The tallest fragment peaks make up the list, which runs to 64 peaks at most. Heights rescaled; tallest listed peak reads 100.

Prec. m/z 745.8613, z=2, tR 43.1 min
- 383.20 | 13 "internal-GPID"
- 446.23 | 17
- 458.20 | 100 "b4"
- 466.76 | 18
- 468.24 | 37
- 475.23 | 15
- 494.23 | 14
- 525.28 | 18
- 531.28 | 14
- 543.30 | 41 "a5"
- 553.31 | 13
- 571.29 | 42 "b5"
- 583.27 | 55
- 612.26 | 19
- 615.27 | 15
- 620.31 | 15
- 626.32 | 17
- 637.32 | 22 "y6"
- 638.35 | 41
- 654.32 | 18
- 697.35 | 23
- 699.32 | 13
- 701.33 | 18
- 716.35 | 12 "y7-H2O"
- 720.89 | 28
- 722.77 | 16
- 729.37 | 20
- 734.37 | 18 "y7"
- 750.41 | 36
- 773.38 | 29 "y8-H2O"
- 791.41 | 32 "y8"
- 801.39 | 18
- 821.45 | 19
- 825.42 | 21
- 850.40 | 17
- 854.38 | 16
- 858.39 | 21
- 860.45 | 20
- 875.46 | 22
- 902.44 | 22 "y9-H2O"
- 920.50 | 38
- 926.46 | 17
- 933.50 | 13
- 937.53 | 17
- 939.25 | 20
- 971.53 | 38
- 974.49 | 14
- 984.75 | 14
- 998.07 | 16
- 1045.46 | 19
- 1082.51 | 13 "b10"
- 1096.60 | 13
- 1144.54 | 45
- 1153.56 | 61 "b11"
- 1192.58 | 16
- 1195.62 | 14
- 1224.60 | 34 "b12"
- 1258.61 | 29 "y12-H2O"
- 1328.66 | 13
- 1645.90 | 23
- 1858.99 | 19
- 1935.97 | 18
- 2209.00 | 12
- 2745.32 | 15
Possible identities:
#1 DVWGIEGPIDAAFT | 99%
Modified residues: none
Formula: C69H99N15O22
Calculated monoisotopic mass: 1489.7089 Da
Mass error: -0.6 ppm
Matched intensity: 31%
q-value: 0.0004
Source protein: Vitronectin (VTN, P04004)
Position in protein: 198-211
Organism: Homo sapiens
Precursor neutral mass: 1489.708 Da
Termini: one end was not made by the enzyme

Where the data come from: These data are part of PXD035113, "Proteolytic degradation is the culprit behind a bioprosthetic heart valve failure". The sample originates from Homo sapiens. Digestion was done with trypsin. Spectra were acquired on maXis.